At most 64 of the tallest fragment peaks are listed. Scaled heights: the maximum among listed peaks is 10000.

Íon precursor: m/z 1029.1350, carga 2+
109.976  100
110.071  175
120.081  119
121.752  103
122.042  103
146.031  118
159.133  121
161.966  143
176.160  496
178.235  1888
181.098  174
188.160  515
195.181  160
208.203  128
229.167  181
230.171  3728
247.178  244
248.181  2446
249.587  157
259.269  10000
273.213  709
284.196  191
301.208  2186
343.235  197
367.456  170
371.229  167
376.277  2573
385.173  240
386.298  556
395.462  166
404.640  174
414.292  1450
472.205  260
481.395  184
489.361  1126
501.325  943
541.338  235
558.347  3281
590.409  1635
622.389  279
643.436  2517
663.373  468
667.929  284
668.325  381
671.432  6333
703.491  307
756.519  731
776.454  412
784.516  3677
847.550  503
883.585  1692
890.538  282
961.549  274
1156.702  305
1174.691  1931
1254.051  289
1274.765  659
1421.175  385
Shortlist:
  (tmt)-ALSGLIVPTEGSITIK(tmt) (99%)
Mods: a TMT 6/10/11-plex tag on the N-terminus and a TMT 6/10/11-plex tag on K16
Chemical formula: C88[13C]8H167N19[15N]2O27
Cleavages seen: 12 of 15
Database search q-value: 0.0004
Organism: Bacillus subtilis
Measured neutral mass: 2056.255 Da
Order not fixed by the main ion series: P8-E10, G11-S12
Peak assignments:
m/z 376.28: y1
m/z 489.36: y2
m/z 590.41: y3
m/z 703.49: y4
m/z 847.55: y6
m/z 1174.69: y9
m/z 301.21: b1
m/z 414.29: b2
m/z 501.33: b3
m/z 558.35: b4
m/z 671.43: b5
m/z 784.52: b6
m/z 883.59: b7
m/z 273.21: a1
m/z 386.30: a2
m/z 643.44: a5
m/z 756.52: a6
m/z 284.20: GLI internal
m/z 371.23: LSGL internal
m/z 385.17: PTEG internal
m/z 472.21: PTEGS internal
m/z 230.17: cleaved tag

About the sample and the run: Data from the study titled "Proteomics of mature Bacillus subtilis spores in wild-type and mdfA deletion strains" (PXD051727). Sample from Bacillus subtilis PY79. Sample conditions: strain: PY79; material: mature spores; extract: high pH reversed-phase peptide fraction; fraction: 7. Protease: trypsin. The peptides were measured on Orbitrap Fusion.